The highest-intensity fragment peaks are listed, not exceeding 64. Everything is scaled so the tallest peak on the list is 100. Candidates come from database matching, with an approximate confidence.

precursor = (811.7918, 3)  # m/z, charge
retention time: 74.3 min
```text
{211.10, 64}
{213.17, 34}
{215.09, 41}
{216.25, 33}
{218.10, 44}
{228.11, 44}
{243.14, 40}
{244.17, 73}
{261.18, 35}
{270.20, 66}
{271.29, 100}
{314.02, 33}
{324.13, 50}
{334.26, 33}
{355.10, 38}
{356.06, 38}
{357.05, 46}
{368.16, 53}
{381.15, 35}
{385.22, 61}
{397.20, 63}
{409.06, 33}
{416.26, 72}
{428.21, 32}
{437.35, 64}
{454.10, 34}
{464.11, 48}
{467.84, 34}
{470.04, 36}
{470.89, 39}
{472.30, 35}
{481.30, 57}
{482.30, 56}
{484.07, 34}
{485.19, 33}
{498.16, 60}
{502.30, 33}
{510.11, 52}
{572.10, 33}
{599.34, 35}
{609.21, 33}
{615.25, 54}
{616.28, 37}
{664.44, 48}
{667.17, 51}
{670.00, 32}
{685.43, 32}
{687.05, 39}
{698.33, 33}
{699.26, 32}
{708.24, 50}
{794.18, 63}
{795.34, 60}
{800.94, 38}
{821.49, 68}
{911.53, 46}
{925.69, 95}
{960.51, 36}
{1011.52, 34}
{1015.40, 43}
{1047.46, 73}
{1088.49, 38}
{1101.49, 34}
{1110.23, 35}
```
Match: NGVNIPIILFTYYNPVLQLNK
Match probability: 99%
Next best: none found
Molecular formula: C116H181N27O30 | Precursor mass error: +2.8 ppm | Matched intensity: 16% | Backbone bonds with an ion: 8 of 20 | Protein's organism: Bacillus subtilis | Precursor neutral mass: 2432.354 Da
Peak labels: 261.18 [y2] | 502.30 [y4] | 615.25 [y5] | 925.69 [y8] | 1088.49 [y9] | 385.22 [b4] | 498.16 [b5] | 821.49 [b8] | 243.14 [a3 or y2-H2O]

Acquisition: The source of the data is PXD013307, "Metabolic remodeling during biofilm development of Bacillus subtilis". Organism(s): Bacillus subtilis subsp. subtilis NCIB 3610 = ATCC 6051 = DSM 10. Sample details: strain: NCIB 3610; material: pellicle biofilm cells; time: 32 h. Enzyme used for proteolysis: trypsin. Precursor fragmentation: HCD. Fragment tolerance: 0.5 m/z.